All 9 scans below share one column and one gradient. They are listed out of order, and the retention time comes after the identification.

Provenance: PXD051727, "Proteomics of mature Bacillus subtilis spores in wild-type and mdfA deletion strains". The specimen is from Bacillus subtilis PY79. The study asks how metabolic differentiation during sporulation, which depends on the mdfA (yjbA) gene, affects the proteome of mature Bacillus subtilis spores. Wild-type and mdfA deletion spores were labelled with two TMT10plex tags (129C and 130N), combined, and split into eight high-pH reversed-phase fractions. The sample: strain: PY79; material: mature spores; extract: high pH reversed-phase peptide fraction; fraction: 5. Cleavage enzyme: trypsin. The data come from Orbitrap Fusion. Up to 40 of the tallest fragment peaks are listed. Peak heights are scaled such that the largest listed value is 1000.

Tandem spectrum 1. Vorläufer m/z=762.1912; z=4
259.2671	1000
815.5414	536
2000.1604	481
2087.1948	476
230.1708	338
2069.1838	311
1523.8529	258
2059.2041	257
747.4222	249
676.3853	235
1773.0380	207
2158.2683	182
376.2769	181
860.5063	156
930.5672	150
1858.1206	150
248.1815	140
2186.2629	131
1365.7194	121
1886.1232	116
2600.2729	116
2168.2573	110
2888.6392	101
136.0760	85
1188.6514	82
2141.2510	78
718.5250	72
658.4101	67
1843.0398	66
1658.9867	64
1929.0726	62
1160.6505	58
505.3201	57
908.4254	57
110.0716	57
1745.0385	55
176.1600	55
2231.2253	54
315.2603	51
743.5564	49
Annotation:
230.1708 whole tag
315.2603 a1
376.2769 y1
505.3201 y2
676.3853 y4
747.4222 y5
815.5414 b3
860.5063 y6
930.5672 b4
1160.6505 y9
1188.6514 b6
1658.9867 b8
1745.0385 y12
1773.0380 b9
1858.1206 y13
1886.1232 b10
2000.1604 b11
2059.2041 a12
2069.1838 b12-H2O
2087.1948 b12
2158.2683 a13
2168.2573 b13-H2O
2186.2629 b13
2231.2253 y16
Candidates, best first: {"(+229.16)-IK(+229.16)N(+0.98)DEELK(+229.16)NLNSVLAGNEK(+229.16)": 0.99}
RT: 73.8 min

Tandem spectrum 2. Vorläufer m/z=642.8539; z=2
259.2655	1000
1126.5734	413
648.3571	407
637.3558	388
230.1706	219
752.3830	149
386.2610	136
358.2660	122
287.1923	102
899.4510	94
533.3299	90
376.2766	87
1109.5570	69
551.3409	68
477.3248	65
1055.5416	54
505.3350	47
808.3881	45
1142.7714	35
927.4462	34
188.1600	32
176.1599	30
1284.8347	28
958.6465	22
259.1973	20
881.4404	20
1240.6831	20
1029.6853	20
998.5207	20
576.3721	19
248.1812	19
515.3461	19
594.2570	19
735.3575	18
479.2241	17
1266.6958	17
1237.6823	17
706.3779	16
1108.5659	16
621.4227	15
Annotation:
230.1706 whole tag
259.1973 a1
287.1923 b1
358.2660 a2
376.2766 y1
386.2610 b2
477.3248 y2
505.3350 a3
533.3299 b3
637.3558 y3
648.3571 b4
735.3575 y4-NH3
752.3830 y4
808.3881 b5
881.4404 y5-H2O
899.4510 y5
998.5207 y6
Candidates, best first: {"(+229.16)-GVFN(+0.98)C(+57.02)TK(+229.16)": 0.99}
RT: 41.2 min

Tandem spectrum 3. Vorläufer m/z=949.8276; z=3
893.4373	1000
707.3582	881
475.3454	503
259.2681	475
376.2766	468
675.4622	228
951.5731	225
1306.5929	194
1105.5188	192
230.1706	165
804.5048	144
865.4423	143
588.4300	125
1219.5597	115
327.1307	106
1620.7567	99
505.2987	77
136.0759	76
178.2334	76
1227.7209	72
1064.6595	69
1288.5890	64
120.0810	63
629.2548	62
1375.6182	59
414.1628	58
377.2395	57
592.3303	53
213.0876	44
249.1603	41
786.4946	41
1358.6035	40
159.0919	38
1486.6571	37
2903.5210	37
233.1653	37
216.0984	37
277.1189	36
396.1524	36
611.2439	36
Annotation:
120.0810 Imm-F
136.0759 Imm-Y
159.0919 Imm-W
213.0876 int PN(+0.98)
216.0984 int QS
230.1706 whole tag
277.1189 int FE
327.1307 int PN(+0.98)N
376.2766 y1
377.2395 b1
414.1628 int PN(+0.98)NS
475.3454 y2
505.2987 b2
588.4300 y3
592.3303 b3
629.2548 int PN(+0.98)NSSQ
675.4622 y4
707.3582 b4
786.4946 y5-H2O
804.5048 y5
865.4423 a5
893.4373 b5
951.5731 y6
1064.6595 y7
1105.5188 b7
1219.5597 b8
1227.7209 y8
1288.5890 b9-H2O
1306.5929 b9
1375.6182 b10-H2O
1620.7567 b12
Candidates, best first: {"(+229.16)-FQSDWPN(+0.98)NSSQVYLFESLVK(+229.16)": 0.95}
RT: 107.5 min

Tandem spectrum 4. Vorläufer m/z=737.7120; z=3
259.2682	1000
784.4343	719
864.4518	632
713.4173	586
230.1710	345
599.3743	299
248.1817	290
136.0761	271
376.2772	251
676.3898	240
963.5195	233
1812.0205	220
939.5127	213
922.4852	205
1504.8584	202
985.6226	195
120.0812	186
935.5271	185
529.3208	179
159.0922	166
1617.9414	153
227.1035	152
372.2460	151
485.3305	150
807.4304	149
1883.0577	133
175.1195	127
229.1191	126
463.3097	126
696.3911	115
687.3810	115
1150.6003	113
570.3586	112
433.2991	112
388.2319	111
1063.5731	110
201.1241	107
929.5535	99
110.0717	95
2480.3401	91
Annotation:
120.0812 Imm-F
136.0761 Imm-Y
159.0922 Imm-W
175.1195 y1
230.1710 whole tag
388.2319 y3
529.3208 b3
676.3898 b4
687.3810 y6
784.4343 y7
807.4304 b5
864.4518 b6
935.5271 a7
963.5195 b7
Candidates, best first: {"(+229.16)-GLEFMGVYWDPALN(+0.98)NVR": 0.95}
RT: 103.7 min

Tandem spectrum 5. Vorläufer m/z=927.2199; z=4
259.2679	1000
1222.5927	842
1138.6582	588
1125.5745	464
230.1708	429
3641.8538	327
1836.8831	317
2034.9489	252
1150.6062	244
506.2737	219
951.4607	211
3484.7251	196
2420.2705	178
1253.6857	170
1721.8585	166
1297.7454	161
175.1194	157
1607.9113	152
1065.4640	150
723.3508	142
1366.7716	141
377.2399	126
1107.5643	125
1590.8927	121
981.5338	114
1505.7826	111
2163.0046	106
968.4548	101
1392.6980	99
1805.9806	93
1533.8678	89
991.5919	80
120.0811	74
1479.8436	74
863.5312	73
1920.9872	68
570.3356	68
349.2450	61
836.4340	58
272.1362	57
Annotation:
120.0811 Imm-F
175.1194 y1
230.1708 whole tag
272.1362 int DR
349.2450 a1
377.2399 b1
506.2737 y4
723.3508 b3
836.4340 b4
863.5312 y5
951.4607 b5
991.5919 y6
1107.5643 b6
1138.6582 y7
1222.5927 b7
1253.6857 y8
1366.7716 y9
1392.6980 b9
1479.8436 y10
1505.7826 b10
1590.8927 y11-NH3
1607.9113 y11
1721.8585 b12
1805.9806 y13-CH4SO
1836.8831 b13
2034.9489 b15-CH4SO
2163.0046 b16-CH4SO
2420.2705 y19-CH4SO
Candidates, best first: {"(+229.16)-FWC(+57.02)IDRN(+0.98)GLLTDDM(+15.99)DQLLDFQK(+229.16)PYAR": 0.98}
RT: 96.9 min

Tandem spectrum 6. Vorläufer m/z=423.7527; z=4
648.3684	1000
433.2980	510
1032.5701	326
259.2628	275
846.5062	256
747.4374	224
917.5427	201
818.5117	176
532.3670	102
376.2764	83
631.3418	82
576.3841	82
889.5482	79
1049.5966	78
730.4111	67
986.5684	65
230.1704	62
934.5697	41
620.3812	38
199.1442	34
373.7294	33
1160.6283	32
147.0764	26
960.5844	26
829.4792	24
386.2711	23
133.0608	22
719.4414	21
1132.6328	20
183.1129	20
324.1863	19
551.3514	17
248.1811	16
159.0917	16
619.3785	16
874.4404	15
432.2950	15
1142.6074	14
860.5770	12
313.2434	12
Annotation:
199.1442 int VV
230.1704 whole tag
376.2764 y1
386.2711 b1
433.2980 y2
532.3670 y3
631.3418 b3-NH3
648.3684 b3
719.4414 a4
730.4111 b4-NH3
747.4374 b4
818.5117 a5
829.4792 b5-NH3
846.5062 b5
889.5482 a6
917.5427 b6
1032.5701 b7
1132.6328 a8
1160.6283 b8
Candidates, best first: {"(+229.16)-RFDVVAN(+0.98)QVGK(+229.16)": 0.95}
RT: 45.7 min

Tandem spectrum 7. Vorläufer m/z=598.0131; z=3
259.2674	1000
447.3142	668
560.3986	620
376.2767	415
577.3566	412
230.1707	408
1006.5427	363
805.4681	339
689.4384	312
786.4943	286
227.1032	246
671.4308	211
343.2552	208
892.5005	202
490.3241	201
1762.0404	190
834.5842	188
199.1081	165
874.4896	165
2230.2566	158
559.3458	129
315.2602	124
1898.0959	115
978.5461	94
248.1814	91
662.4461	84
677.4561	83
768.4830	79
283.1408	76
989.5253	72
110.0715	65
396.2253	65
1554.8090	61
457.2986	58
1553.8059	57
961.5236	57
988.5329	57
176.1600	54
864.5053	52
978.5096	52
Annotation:
199.1081 int PE-CO
227.1032 int PE
230.1707 whole tag
315.2602 a1
343.2552 b1
376.2767 y1
447.3142 y2
490.3241 b2
559.3458 b3-H2O
560.3986 y3
577.3566 b3
671.4308 y4-H2O
689.4384 y4
768.4830 y5-H2O
786.4943 y5
805.4681 b5
864.5053 a6
874.4896 b6-H2O
892.5005 b6
978.5461 a7
988.5329 b7-H2O
989.5253 b7-NH3
1006.5427 b7
Candidates, best first: {"(+229.16)-IFSLN(+0.98)SNPELAK(+229.16)": 0.98}
RT: 76.8 min

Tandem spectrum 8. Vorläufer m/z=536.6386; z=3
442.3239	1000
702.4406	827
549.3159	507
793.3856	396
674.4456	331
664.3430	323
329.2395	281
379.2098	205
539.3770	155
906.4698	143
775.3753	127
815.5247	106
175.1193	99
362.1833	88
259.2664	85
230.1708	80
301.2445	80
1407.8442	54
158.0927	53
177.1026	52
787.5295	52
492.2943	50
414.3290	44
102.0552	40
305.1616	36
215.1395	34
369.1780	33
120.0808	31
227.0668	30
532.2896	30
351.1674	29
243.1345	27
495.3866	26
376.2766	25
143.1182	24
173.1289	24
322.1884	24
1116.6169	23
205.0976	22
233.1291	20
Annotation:
102.0552 Imm-E
120.0808 Imm-F
158.0927 y1-NH3
175.1193 y1
177.1026 int GF-CO
205.0976 int GF
215.1395 int LE-CO
230.1708 whole tag
243.1345 int LE
301.2445 a1
305.1616 y2-NH3
322.1884 y2
329.2395 b1
362.1833 y3-NH3
379.2098 y3
414.3290 a2
442.3239 b2
492.2943 y4
532.2896 y5-NH3
539.3770 b3
549.3159 y5
664.3430 y6
674.4456 a4
702.4406 b4
775.3753 y7-H2O
787.5295 a5
793.3856 y7
815.5247 b5
906.4698 y8
1116.6169 b8
Candidates, best first: {"(+229.16)-VLPYLEN(+0.98)GIGFR": 0.99}
RT: 90.4 min

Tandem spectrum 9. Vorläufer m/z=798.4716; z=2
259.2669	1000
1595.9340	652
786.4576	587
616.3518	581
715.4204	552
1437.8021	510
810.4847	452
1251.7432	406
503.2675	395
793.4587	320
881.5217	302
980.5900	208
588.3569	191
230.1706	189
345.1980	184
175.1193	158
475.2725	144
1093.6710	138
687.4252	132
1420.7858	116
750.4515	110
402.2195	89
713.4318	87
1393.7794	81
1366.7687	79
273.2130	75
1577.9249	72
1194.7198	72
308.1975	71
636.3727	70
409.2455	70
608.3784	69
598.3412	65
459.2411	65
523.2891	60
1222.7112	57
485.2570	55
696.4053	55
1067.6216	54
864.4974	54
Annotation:
175.1193 y1
230.1706 whole tag
308.1975 int PPL
345.1980 b1
402.2195 b2
409.2455 int PPLT
475.2725 a3
485.2570 b3-H2O
503.2675 b3
523.2891 int PPLTN
588.3569 a4
598.3412 b4-H2O
616.3518 b4
636.3727 int PPLTNL
687.4252 a5
696.4053 y6-NH3
713.4318 y6
715.4204 b5
786.4576 b6
793.4587 y7-NH3
810.4847 y7
864.4974 y8-NH3
881.5217 y8
980.5900 y9
1093.6710 y10
1194.7198 y11
1251.7432 y12
1595.9340 prec
Candidates, best first: {"(+229.16)-N(+0.98)GTLVAPPLTNLR": 0.99}
RT: 67.0 min